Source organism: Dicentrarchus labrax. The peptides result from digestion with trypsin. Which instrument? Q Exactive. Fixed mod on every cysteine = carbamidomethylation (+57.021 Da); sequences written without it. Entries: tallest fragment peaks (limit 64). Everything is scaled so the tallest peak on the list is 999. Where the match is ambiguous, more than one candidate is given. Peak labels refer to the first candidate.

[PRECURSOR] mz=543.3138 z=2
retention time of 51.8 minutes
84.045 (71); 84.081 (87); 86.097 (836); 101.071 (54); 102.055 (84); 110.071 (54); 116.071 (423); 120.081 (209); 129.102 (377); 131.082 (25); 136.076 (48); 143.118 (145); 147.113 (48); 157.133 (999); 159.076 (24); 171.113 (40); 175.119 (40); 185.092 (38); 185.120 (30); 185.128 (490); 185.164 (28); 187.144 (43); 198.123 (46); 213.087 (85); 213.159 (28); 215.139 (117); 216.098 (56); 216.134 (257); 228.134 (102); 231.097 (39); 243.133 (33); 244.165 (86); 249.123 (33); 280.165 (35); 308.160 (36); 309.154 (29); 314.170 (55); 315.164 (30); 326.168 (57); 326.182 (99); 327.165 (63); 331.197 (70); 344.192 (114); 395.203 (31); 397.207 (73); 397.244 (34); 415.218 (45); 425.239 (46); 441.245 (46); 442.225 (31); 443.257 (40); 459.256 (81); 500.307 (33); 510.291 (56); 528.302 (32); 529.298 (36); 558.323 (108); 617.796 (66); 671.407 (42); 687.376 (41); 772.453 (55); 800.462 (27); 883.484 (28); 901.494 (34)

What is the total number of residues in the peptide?
It has 10 residues.

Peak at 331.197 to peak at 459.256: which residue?
Delta = 128.059; match: glutamine (Q) (residue mass 128.059).

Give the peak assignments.
- y1 +P, 116.071
- y2 +K, 244.165
- y3 +S, 331.197
- y4 +Q, 459.256
- y5 +V, 558.323
- y6 +L, 671.407
- y7 +T, 772.453
- y8 +E, 901.494
- b2 +AL, 185.128
- b3 +E, 314.170
- b4 +T, 415.218
- b5 +L, 528.302
- y4-H2O, 441.245
- y4-NH3, 442.225
- y8-H2O, 883.484
- b4-H2O, 397.207
- b5-H2O, 510.291
- a2, 157.133
- a5, 500.307
- LV-CO internal, 185.164
- TL-CO internal, 187.144
- SK-H2O internal, 198.123
- ET-H2O internal, 213.087
- LV internal, 213.159
- TL internal, 215.139
- QS internal, 216.098
- SK internal, 216.134
- VQ internal, 228.134
- ET internal, 231.097
- LE internal, 243.133
- VQS internal, 315.164
- QSK-H2O internal, 326.182
- QSK internal, 344.192
- imm(E-H2O), 84.045
- imm(K-NH3), 84.081
- imm(L/I), 86.097
- imm(Q), 101.071
- imm(E), 102.055

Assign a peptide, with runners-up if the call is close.
1. ALETLVQSKP | 99%

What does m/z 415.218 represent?
m/z: 415.218 | Ion: b4 | Description: the first 4 residues (ALET), charge 1+

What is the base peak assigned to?
The identity of the m/z 157.133 peak is a2: the first 2 residues (AL), charge 1+, minus CO.

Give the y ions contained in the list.
y1, y2, y3, y4, y5, y6, y7 and y8.